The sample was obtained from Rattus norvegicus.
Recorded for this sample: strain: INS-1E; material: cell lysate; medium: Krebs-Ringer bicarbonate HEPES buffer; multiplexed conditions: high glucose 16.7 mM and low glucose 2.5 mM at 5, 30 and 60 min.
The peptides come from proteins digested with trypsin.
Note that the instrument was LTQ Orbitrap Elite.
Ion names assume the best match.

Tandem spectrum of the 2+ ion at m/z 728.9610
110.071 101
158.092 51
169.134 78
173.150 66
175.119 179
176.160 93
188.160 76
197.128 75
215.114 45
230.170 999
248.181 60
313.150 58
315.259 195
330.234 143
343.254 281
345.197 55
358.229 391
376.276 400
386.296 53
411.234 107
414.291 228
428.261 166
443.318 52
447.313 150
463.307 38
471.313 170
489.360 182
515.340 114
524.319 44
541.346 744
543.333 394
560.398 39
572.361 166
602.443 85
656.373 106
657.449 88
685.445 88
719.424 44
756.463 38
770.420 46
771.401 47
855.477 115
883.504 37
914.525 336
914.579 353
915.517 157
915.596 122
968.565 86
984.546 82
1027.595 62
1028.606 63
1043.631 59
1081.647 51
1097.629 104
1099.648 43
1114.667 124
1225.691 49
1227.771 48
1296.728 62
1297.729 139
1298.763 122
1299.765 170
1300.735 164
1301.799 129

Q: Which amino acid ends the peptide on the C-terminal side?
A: K, lysine.

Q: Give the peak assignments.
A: 376.28 -> y1; 489.36 -> y2; 602.44 -> y3; 1043.63 -> y7; 1114.67 -> y8; 343.25 -> b1; 414.29 -> b2; 543.33 -> b3; 855.48 -> b6; 968.57 -> b7; 1081.65 -> b8; 315.26 -> a1; 386.30 -> a2; 515.34 -> a3; 313.15 -> int(PSQ); 230.17 -> cleaved tag

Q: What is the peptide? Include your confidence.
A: [TMT6plex]-LAEPSQLLK[TMT6plex]
Estimated probability: 99%

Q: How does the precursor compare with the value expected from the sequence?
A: The theoretical m/z is 728.9606, which gives an error of +0.5 ppm.

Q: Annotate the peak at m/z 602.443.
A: mz=602.443; ion=y3; description=the last 3 residues (LLK), charge 1+

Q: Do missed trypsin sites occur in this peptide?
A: Zero missed sites.